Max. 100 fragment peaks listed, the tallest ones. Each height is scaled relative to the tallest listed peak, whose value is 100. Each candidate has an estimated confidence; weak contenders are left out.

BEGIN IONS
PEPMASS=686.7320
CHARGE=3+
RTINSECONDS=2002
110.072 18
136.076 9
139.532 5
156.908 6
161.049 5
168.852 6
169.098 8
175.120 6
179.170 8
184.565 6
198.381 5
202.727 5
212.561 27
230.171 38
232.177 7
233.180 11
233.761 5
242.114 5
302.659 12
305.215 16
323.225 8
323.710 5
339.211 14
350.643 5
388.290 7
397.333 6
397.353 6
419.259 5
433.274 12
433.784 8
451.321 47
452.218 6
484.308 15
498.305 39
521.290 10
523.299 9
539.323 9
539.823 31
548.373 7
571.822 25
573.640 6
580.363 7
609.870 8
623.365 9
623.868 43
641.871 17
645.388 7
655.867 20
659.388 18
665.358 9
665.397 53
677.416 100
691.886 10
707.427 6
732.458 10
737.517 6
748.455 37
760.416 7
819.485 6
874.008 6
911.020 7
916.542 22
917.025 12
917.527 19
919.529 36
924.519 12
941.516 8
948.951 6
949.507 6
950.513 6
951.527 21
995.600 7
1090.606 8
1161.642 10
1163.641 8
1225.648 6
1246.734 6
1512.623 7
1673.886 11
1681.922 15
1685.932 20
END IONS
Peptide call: (tmtpro)-K(tmtpro)EEM(ox)PAAPEK(tmtpro) - 99%
Elemental formula: C72[13C]21H155N15[15N]6O27S; Matched intensity: 37%; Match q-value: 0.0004; Protein: Neurofilament heavy polypeptide (Nefh, P19246); Organism: Mus musculus; Measured neutral mass: 2057.174 Da; Order not shown by the fragments: none
Fragment matches:
451.321	y1+
580.363	y2+
677.416	y3+
339.211	y3++
748.455	y4+
819.485	y5+
916.542	y6+
737.517	b1+
433.784	b2++
995.600	b3+
498.305	b3++
571.822	b4++
655.867	b6++
1246.734	b6-CH4SO+
665.397	precursor-CH4SO+++
305.215	intact tag

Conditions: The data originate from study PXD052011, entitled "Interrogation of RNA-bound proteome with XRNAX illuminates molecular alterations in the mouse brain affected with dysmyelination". The sample was taken from Mus musculus. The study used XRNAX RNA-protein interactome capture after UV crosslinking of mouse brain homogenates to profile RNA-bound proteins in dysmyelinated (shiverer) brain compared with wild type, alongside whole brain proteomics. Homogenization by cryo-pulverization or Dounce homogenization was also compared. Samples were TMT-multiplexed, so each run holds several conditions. The sample: material: whole brain. Digest: trypsin. Instrument: Q Exactive HF-X; fragmentation: HCD.